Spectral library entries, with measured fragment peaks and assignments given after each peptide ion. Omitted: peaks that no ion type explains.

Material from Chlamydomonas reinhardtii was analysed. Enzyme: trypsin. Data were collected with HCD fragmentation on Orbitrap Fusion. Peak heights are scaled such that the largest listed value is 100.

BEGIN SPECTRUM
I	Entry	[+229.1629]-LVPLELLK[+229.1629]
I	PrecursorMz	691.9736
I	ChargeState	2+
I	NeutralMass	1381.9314
183.149 5 "PL-CO internal"; 211.144 2 "PL internal"; 230.170 19 "cleaved tag"; 315.260 8 "a1+"
340.186 2 "PLE internal"; 343.254 41 "b1+"; 376.276 21 "y1+"; 414.329 10 "a2+"
442.323 58 "b2+"; 453.269 2 "PLEL internal"; 471.318 3 "y6++"; 489.362 7 "y2+"
602.442 8 "y3+"; 652.458 4 "b4+"; 731.487 7 "y4+"; 781.509 7 "b5+"
844.574 4 "y5+"; 894.587 7 "b6+"; 923.609 1 "y6-H2O+"; 941.625 100 "y6+"
1007.670 7 "b7+"; 1040.697 19 "y7+"
END SPECTRUM
Certainty: 95%

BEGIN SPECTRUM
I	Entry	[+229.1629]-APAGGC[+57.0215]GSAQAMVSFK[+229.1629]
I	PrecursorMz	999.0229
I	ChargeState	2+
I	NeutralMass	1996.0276
226.118 7 "PAG internal"; 230.170 100 "cleaved tag"; 273.213 41 "a1+"; 301.207 89 "b1+"
376.275 46 "y1+"; 398.262 7 "b2+"; 441.304 9 "a3+"; 469.298 14 "b3+"
523.343 33 "y2+"; 526.319 9 "b4+"; 610.376 76 "y3+"; 709.445 31 "y4+"
743.373 13 "b6+"; 800.392 7 "b7+"; 840.490 40 "y5+"; 848.922 73 "y15++"
859.435 9 "a8+"; 887.427 16 "b8+"; 911.522 48 "y6+"; 958.468 22 "b9+"
990.018 27 "precursor-H2O++"; 990.503 28 "precursor-NH3++"; 1039.577 29 "y7+"; 1058.530 8 "a10+"
1086.520 31 "b10+"; 1110.620 20 "y8+"; 1157.560 33 "b11+"; 1197.653 11 "y9+"
1288.602 27 "b12+"; 1387.669 31 "b13+"; 1414.700 9 "y11+"; 1474.698 12 "b14+"
1528.744 14 "y13+"; 1696.836 21 "y15+"
END SPECTRUM
Certainty: 99%